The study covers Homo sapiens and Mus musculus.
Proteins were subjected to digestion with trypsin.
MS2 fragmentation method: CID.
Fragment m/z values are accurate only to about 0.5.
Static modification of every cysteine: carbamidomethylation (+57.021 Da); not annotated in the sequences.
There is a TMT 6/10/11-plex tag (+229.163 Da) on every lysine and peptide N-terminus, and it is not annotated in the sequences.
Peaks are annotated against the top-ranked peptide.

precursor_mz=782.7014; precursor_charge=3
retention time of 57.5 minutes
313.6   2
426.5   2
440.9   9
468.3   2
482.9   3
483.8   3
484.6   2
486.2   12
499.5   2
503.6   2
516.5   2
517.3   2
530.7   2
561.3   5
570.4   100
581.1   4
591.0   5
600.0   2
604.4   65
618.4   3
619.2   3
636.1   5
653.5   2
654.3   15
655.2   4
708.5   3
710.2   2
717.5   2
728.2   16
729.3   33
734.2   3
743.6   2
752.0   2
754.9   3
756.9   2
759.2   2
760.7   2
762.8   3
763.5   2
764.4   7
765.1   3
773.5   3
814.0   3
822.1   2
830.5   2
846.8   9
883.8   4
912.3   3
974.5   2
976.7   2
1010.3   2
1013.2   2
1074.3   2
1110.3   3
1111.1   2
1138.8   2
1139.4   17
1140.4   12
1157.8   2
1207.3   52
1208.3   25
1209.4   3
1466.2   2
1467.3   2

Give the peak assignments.
b9²⁺ (570.4) | y11²⁺ (604.4) | y11 (1207.3) | y11 13C (1208.3) | b9 (1139.4) | b4 (654.3) | b9 13C (1140.4) | b6²⁺ (440.9) | y16²⁺ (846.8) | b4 13C (655.2) | y5 (581.1) | y8 (912.3) | y10 (1110.3)

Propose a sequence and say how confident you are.
SISHPESGDPPTMAEGEGYR
Match confidence: 99%
Other candidates: none

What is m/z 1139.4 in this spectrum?
You are looking at b9 at m/z 1139.4, which corresponds to the first 9 residues (SISHPESGD), charge 1+.